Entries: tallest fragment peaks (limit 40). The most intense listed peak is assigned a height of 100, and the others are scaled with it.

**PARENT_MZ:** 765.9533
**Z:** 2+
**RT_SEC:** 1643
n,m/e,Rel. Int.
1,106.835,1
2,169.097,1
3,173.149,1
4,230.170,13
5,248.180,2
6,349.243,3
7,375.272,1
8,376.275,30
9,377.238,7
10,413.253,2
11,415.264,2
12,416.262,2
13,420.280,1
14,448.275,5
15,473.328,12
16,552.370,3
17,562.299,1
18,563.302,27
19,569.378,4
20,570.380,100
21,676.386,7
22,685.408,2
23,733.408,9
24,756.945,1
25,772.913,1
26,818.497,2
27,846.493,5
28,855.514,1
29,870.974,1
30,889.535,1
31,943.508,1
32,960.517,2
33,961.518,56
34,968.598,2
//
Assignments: 230.170 (intact tag) | 349.243 (a1+) | 376.275 (y1+) | 377.238 (b1+) | 420.280 (a2+) | 448.275 (b2+) | 473.328 (y2+) | 552.370 (y3-H2O+) | 563.302 (b3+) | 570.380 (y3+) | 676.386 (b4+) | 685.408 (y4+) | 733.408 (b5+) | 756.945 (parent-H2O++) | 818.497 (a6+) | 846.493 (b6+) | 855.514 (y6+) | 943.508 (b7-H2O+) | 961.518 (b7+) | 968.598 (y7+)
Peptide call: [TMT6plex]-FADLGIDPPK[TMT6plex] (confidence 90%)
Modified residues: a TMT 6/10/11-plex tag on the N-terminus and a TMT 6/10/11-plex tag on K10; Chemical formula: C66[13C]8H117N13[15N]2O19; Theoretical neutral mass: 1529.8859 Da; Matched intensity: 92%; Bonds covered: 9 of 9; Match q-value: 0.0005; Source protein: 26S proteasome regulatory subunit 7 homolog (CTHT_0054470, G0SBR1); Taxon: Chaetomium thermophilum; Precursor neutral mass: 1529.892 Da; Residues whose order the peaks leave open: none

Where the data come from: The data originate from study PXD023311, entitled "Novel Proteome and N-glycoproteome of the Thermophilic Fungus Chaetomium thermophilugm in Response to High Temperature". organism=Thermochaetoides thermophila. Sample details: strain: CGMCC 3.17990; material: mycelium; medium: CCM medium; time: 3 days growth; temperature: 30, 50 and 55 °C mixed in one TMT set; fraction: 5. The proteins were cleaved with trypsin. The spectra come from Q Exactive Plus, and fragmentation was by HCD.